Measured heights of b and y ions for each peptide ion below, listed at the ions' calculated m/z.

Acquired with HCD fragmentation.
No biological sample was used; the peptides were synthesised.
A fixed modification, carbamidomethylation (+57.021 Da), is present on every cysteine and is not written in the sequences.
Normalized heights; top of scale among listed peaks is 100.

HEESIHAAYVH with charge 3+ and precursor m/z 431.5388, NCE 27
[156.077,100] "y1"
[255.145,12] "y2"
[267.109,14] "b2"
[349.174,37] "y6^2"
[367.167,57] "b6^2"
[396.151,5] "b3"
[402.685,30] "b7^2"
[405.716,1] "y7^2"
[418.208,5] "y3"
[438.204,52] "b8^2"
[449.233,3] "y8^2"
[483.183,9] "b4"
[489.246,10] "y4"
[513.754,5] "y9^2"
[519.736,20] "b9^2"
[560.283,19] "y5"
[569.270,9] "b10^2"
[578.275,20] "y10^2"
[596.267,14] "b5"
[697.342,3] "y6"

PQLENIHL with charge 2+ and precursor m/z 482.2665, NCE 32
[226.119,70] "b2"
[269.161,100] "y2"
[339.203,15] "b3"
[382.245,6] "y3"
[416.719,13] "b7^2"
[468.245,8] "b4"
[496.288,8] "y4"
[582.288,18] "b5"
[625.330,23] "y5"
[695.372,31] "b6"
[738.414,54] "y6"
[866.473,17] "y7"

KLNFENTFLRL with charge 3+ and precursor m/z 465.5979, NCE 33
[132.102,7] "y1"
[201.147,1] "y3^2"
[242.186,6] "b2"
[274.681,7] "y4^2"
[288.203,51] "y2"
[316.674,1] "b5^2"
[325.205,2] "y5^2"
[356.229,14] "b3"
[401.287,100] "y3"
[424.219,3] "b7^2"
[503.298,18] "b4"
[548.355,49] "y4"
[632.340,11] "b5"
[649.403,12] "y5"
[763.446,9] "y6"
[847.431,2] "b7"

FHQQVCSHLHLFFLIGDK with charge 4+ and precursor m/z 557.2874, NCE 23
[147.113,20] "y1"
[273.168,5] "y5^2"
[285.135,47] "b2"
[319.161,35] "y3"
[320.664,5] "b5^2"
[346.703,10] "y6^2"
[413.193,5] "b3"
[432.245,53] "y4"
[463.228,35] "b11^3"
[476.779,23] "y8^2"
[512.251,65] "b12^3"
[529.610,6] "y13^3"
[541.252,21] "b4"
[545.329,43] "y5"
[561.273,33] "b13^3"
[598.968,21] "b14^3"
[605.319,7] "y15^3"
[637.796,89] "b10^2"
[640.320,6] "b5"
[648.005,30] "y16^3"
[692.398,90] "y6"
[694.012,21] "b17^3"
[694.338,100] "b11^2"
[713.896,50] "y12^2"
[767.872,37] "b12^2"
[793.911,23] "y13^2"
[839.466,33] "y7"
[841.406,34] "b13^2"
[897.948,27] "b14^2"

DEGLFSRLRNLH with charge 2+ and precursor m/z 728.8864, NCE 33
[156.077,92] "y1"
[245.077,12] "b2"
[269.161,9] "y2"
[302.098,27] "b3"
[383.204,5] "y3"
[415.182,6] "b4"
[521.799,2] "y8^2"
[537.788,10] "b9^2"
[539.305,4] "y4"
[594.810,14] "b10^2"
[606.852,40] "y10^2"
[651.352,12] "b11^2"
[652.389,6] "y5"
[671.373,100] "y11^2"
[805.384,3] "b7"
[895.522,1] "y7"
[918.468,1] "b8"

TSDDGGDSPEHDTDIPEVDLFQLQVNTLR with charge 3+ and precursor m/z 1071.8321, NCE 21
[175.119,13] "y1"
[288.203,7] "y2"
[389.251,10] "y3"
[419.141,2] "b4"
[503.294,33] "y4"
[559.819,5] "y9^2"
[602.362,24] "y5"
[616.362,3] "y10^2"
[648.211,3] "b7"
[715.253,8] "b14^2"
[723.409,3] "y12^2"
[730.421,44] "y6"
[735.243,3] "b8"
[771.795,13] "b15^2"
[820.321,2] "b16^2"
[836.457,100] "y14^2"
[843.505,38] "y7"
[884.843,9] "b17^2"
[892.999,6] "y15^2"
[934.377,16] "b18^2"
[950.512,3] "y16^2"
[971.563,34] "y8"
[991.890,19] "b19^2"
[1048.432,40] "b20^2"
[1118.632,31] "y9"
[1121.967,24] "b21^2"
[1185.996,33] "b22^2"
[1231.716,8] "y10"
[1240.127,2] "y21^2"
[1242.538,27] "b23^2"
[1283.643,6] "y22^2"
[1306.567,11] "b24^2"
[1346.743,14] "y11"
[1356.101,13] "b25^2"
[1398.178,3] "y25^2"
[1413.123,5] "b26^2"
[1429.499,4] "b14"
[1445.811,3] "y12"
[1455.691,2] "y26^2"
[1463.647,3] "b27^2"
[1542.583,52] "b15"
[1671.906,8] "y14"

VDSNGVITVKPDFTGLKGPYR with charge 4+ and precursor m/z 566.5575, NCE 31
[175.119,7] "y1"
[215.103,56] "b2"
[302.135,3] "b3"
[310.679,6] "y5^2"
[395.732,5] "y7^2"
[417.556,1] "y11^3"
[435.235,7] "y3"
[460.254,3] "y12^3"
[473.199,15] "b5"
[492.257,45] "y4"
[519.790,16] "y9^2"
[526.959,12] "y14^3"
[564.654,37] "y15^3"
[577.304,4] "y10^2"
[597.677,6] "y16^3"
[616.684,29] "y17^3"
[620.352,24] "y5"
[625.830,77] "y11^2"
[654.698,11] "y18^3"
[683.709,33] "y19^3"
[689.878,65] "y12^2"
[722.051,24] "y20^3"
[733.436,3] "y6"
[739.412,22] "y13^2"
[789.936,64] "y14^2"
[846.478,100] "y15^2"
[891.505,7] "y8"
[896.012,7] "y16^2"
[924.523,18] "y17^2"
[981.544,3] "y18^2"
[1038.573,6] "y9"
[1153.600,3] "y10"
[1250.653,54] "y11"
[1378.748,5] "y12"
[1477.816,1] "y13"